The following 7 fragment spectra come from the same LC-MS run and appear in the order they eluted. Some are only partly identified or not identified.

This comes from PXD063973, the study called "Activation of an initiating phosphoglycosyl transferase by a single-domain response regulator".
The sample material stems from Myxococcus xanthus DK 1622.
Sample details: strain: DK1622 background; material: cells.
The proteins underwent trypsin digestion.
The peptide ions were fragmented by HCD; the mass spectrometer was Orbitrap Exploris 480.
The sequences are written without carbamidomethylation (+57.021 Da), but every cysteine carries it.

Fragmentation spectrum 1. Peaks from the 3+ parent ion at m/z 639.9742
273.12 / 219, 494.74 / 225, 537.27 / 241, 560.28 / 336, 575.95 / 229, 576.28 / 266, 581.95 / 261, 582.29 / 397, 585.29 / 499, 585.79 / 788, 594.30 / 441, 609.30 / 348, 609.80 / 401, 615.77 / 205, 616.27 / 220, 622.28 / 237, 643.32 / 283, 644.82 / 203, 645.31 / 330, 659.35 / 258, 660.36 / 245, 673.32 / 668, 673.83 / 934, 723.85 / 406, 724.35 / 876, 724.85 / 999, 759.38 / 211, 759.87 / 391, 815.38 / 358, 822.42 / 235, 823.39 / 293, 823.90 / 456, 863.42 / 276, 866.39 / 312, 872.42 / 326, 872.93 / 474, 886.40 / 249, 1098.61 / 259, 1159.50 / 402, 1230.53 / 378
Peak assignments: 886.40 y8, 1159.50 y11 +GSE, 1230.53 y12 +A, 615.77 y12²⁺, 866.39 y17²⁺, 616.27 y12²⁺ isotope
Peptide: AITTADIAGSEATDSAEHR at M+2
Reliability: 90%
Runners-up: none
Modified residues: none
Elemental formula: C77H126N24O33
Observed mass: 1916.901 Da (M+2 peak)

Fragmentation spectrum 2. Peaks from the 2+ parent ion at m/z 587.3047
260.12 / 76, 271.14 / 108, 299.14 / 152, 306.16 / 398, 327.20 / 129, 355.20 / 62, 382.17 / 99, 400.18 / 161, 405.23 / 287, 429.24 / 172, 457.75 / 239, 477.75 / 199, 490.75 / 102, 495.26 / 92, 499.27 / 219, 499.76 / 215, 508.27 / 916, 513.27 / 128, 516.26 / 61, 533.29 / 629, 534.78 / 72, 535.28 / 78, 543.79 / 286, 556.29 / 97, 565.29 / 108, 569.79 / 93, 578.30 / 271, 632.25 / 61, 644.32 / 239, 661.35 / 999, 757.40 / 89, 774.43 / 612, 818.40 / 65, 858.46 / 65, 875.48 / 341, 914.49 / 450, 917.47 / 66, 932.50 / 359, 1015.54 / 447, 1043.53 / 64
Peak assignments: 306.16 y2 +MR, 405.23 y3 +V, 533.29 y4 +Q, 661.35 y5 +Q, 774.43 y6 +L, 875.48 y7 +T, 932.50 y8 +G, 1015.54 y9 +T(-h2o), 508.27 y9²⁺, 543.79 y10²⁺ +A, 299.14 b4, 400.18 b5 +T, 513.27 b6 +L, 516.26 y4-NH3, 644.32 y5-NH3, 757.40 y6-NH3, 858.46 y7-NH3, 429.24 y7-H2O²⁺, 914.49 y8-H2O, 457.75 y8-H2O²⁺, 499.27 y9-H2O²⁺, 499.76 y9-NH3²⁺, 534.78 y10-H2O²⁺, 535.28 y10-NH3²⁺, 495.26 b6-H2O, 271.14 a4, 578.30 prec-H2O²⁺
Peptide: SAT(-h2o)GTLQQVMR
Reliability: 50%
Runners-up: SATGT(-h2o)LQQVMR 25%; something unlisted 25%
Too few site-determining ions to place the modification firmly.
Observed mass: 1172.595 Da

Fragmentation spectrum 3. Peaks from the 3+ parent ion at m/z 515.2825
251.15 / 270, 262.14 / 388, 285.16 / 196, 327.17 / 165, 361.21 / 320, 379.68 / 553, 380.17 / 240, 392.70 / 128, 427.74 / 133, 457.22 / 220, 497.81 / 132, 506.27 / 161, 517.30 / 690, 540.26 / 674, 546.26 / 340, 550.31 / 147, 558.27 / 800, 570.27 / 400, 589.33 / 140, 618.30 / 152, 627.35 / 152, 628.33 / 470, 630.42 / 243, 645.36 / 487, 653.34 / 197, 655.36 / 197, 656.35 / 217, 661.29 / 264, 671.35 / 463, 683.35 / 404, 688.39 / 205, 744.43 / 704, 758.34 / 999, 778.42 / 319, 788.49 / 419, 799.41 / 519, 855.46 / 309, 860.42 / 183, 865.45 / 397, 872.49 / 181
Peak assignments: 262.14 y2 +DK, 361.21 y3 +V, 517.30 y5 +GV, 645.36 y6 +Q, 744.43 y7 +V, 872.49 y8 +Q, 457.22 b4, 558.27 b5 +T, 671.35 b6 +L, 799.41 b7 +Q, 627.35 y6-H2O, 628.33 y6-NH3, 855.46 y8-NH3, 427.74 y8-H2O²⁺, 540.26 b5-H2O, 653.34 b6-H2O, 327.17 b6-H2O²⁺, 285.16 internal-VQG
Peptide: HVGYTLQVQGVVDK at M+1
Reliability: 99%
Runners-up: none
Modified residues: none
Elemental formula: C69H111N19O21
Observed mass: 1542.826 Da (M+1 peak)

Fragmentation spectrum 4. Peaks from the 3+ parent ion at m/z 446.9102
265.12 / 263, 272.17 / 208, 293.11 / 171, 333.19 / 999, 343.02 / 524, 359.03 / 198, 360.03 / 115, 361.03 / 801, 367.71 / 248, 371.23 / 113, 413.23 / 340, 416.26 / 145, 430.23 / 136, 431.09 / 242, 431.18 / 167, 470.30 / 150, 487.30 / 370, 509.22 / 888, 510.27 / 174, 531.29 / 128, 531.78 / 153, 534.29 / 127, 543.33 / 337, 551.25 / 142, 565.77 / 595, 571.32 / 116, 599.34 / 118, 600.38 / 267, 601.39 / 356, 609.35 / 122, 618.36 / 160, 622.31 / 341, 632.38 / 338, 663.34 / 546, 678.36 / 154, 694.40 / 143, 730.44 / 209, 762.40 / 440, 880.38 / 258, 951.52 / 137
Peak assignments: 272.17 y2 +PR, 510.27 y4 +HT, 609.35 y5 +V, 413.23 y11³⁺, 951.52 y8-NH3
Peptide: TPGDIFVVHTPR
Reliability: 55%
Runners-up: something unlisted 45%
Observed mass: 1337.709 Da

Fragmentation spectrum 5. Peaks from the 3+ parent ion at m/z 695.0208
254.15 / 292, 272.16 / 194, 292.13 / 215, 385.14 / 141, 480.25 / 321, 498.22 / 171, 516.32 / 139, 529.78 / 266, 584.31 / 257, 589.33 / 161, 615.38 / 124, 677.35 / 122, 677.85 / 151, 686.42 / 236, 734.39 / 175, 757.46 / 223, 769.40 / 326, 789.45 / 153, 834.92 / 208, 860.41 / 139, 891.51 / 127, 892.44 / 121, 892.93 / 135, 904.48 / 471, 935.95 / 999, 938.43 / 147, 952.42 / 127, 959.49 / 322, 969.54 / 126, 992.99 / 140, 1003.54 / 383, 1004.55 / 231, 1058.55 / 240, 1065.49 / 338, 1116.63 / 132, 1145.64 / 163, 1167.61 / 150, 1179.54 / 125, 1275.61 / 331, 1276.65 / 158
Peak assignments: 516.32 y5, 615.38 y6 +V, 686.42 y7 +A, 757.46 y8 +A, 1145.64 y12, 677.35 y14²⁺ +AD(na), 769.40 y16²⁺ +AI, 834.92 y17²⁺ +M, 892.44 y18²⁺ +D, 935.95 y19²⁺ +S, 938.43 b9, 1179.54 b12 +PSG, 292.13 internal-SGF, 677.85 y14²⁺ isotope
Peptide: VLSDMAIADPSGFAAVANIAK with a sodium ion in place of a proton (+21.982 Da) (unlocalised)
Reliability: 90%
Runners-up: none
Observed mass: 2082.041 Da

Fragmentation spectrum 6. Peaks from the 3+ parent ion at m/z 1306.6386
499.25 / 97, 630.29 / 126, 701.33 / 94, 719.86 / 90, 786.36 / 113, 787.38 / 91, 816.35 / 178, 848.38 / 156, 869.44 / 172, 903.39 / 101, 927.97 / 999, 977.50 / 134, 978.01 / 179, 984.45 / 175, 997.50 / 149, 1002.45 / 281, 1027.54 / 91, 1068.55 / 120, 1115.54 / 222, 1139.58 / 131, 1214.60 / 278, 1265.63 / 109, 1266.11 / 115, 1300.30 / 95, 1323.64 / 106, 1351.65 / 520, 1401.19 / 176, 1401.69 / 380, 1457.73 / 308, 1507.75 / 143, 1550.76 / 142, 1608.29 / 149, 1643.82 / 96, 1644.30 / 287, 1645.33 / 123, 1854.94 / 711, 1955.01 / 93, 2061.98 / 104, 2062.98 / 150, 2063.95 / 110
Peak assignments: 869.44 y8, 997.50 y10 +GA, 1068.55 y11 +A, 1139.58 y12 +A, 719.86 y15²⁺ +AEV, 1854.94 y19, 927.97 y19²⁺, 977.50 y20²⁺ +V, 1265.63 y25²⁺, 1351.65 y27²⁺ +GD, 1401.19 y28²⁺ +V, 1457.73 y29²⁺ +L, 1550.76 y31²⁺ +SV, 1608.29 y32²⁺ +D, 1643.82 y33²⁺ +A, 499.25 b5, 630.29 b6 +M, 701.33 b7 +A, 816.35 b8 +D, 903.39 b9 +S, 1002.45 b10 +V, 1115.54 b11 +L, 1214.60 b12 +V, 2061.98 b20, 984.45 b10-H2O, 1300.30 prec-NH3³⁺, 978.01 y20²⁺ isotope, 1401.69 y28²⁺ isotope, 2062.98 b20 isotope
Peptide: LGAEQMADSVLVGDNAYEVVPGYVAEVAAGAPRPEGADK at M+2
Reliability: 90%
Runners-up: none
Modified residues: none
Elemental formula: C170H267N45O59S
Observed mass: 3916.894 Da (M+2 peak)

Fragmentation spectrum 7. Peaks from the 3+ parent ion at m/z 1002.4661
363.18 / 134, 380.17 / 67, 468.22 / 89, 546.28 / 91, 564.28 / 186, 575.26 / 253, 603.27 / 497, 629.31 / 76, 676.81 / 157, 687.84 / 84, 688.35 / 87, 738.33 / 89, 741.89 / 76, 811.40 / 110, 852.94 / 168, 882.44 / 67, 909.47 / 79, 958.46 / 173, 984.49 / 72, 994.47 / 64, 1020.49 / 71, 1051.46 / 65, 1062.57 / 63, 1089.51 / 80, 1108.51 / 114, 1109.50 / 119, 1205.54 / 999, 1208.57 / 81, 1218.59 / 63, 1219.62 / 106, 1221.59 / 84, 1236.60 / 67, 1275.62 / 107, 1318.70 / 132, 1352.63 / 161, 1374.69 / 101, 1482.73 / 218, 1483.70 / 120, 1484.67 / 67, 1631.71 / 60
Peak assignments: 363.18 y3 +MGR, 575.26 y5 +PD, 738.33 y6 +Y, 1051.46 y10, 1205.54 y12 +PG, 603.27 y12²⁺, 1352.63 y13 +F, 676.81 y13²⁺, 380.17 b3 +MFT, 564.28 b5 +LA, 1020.49 b10, 1275.62 b13 +PSA, 1374.69 b14 +V, 546.28 b5-H2O, 468.22 internal-PGGGAQ
Peptide: MFTLAPGNSTPSAVFMFPGGGAQYPDMGR at M+1
Reliability: 90%
Runners-up: none
Modified residues: none
Elemental formula: C134H198N34O39S3
Observed mass: 3004.376 Da (M+1 peak)